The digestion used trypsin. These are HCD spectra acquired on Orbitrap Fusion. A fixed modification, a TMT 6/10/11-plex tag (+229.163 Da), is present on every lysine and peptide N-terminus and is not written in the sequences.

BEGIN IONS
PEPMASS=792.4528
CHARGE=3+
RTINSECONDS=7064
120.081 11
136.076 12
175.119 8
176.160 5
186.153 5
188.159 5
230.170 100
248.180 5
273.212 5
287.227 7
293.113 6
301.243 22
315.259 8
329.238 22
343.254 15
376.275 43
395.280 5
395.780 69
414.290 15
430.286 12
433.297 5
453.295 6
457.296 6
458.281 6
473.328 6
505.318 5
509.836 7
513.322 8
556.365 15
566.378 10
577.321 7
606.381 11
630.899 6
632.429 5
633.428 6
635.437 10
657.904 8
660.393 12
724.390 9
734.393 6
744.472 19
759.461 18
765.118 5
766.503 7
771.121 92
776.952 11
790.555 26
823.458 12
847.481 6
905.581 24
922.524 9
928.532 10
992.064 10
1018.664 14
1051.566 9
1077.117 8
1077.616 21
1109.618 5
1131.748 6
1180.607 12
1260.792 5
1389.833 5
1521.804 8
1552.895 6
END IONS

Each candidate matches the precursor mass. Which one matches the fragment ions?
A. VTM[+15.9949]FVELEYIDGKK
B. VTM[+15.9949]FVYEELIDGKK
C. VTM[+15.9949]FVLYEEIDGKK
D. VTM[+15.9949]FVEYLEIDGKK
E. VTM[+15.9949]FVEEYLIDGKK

B; VTM[+15.9949]FVYEELIDGKK. Per candidate, the matched b and y ions number 14 for A, 19 for B, 14 for C, 16 for D and 16 for E.

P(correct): 99%
Peak identities: y1+ = 376.275 | y3+ = 790.555 | y3++ = 395.780 | y4+ = 905.581 | y4++ = 453.295 | y5+ = 1018.664 | y5++ = 509.836 | y6+ = 1131.748 | y6++ = 566.378 | y7+ = 1260.792 | y7++ = 630.899 | y8+ = 1389.833 | y9+ = 1552.895 | y9++ = 776.952 | b1+ = 329.238 | b2+ = 430.286 | b3+ = 577.321 | b4+ = 724.390 | b5+ = 823.458 | b3-CH4SO+ = 513.322 | b4-CH4SO+ = 660.393 | b5-CH4SO+ = 759.461 | b6-CH4SO+ = 922.524 | b7-CH4SO+ = 1051.566 | b8-CH4SO+ = 1180.607 | b11-CH4SO+ = 1521.804 | a1+ = 301.243 | prec-CH4SO+++ = 771.121 | imm F = 120.081 | imm Y = 136.076 | tag ion = 230.170